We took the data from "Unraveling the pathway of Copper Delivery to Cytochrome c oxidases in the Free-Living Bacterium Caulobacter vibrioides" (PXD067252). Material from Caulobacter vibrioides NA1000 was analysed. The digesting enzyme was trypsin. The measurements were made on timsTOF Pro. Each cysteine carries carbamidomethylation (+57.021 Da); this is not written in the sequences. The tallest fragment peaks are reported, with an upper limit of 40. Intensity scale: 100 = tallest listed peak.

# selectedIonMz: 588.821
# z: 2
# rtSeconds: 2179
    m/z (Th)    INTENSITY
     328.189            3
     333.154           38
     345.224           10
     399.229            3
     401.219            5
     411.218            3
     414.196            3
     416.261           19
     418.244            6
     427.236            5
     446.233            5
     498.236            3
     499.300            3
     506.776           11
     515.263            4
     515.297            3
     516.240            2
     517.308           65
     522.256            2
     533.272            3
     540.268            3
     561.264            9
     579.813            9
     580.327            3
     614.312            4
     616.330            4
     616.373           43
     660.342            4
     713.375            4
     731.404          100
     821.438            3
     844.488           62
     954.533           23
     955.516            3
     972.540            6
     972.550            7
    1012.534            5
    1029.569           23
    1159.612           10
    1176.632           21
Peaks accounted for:
345.22  y3
416.26  y4
517.31  y5
616.37  y6
731.40  y7
844.49  y8
972.55  y9
1029.57  y10
515.30  y10++
333.15  b3
446.23  b4
561.26  b5
660.34  b6
399.23  y4-NH3
499.30  y5-H2O
954.53  y9-H2O
955.52  y9-NH3
1012.53  y10-NH3
506.78  y10-NH3++
418.24  a4
533.27  a5
579.81  parent-H2O++
1176.63  parent
328.19  int. LDV
414.20  int. GQLD
Sequence: FGQLDVTAGLR
P(correct): 0.99
Other candidates: none found
Matched intensity: 89%
Bonds covered: 8 of 10
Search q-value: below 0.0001
Source protein: TonB-dependent receptor (CCNA_01203, A0A0H3C6R8)
Location: 380-390
Taxon: Caulobacter vibrioides
Neutral mass: 1175.627 Da
Order not shown by the fragments: G9-R11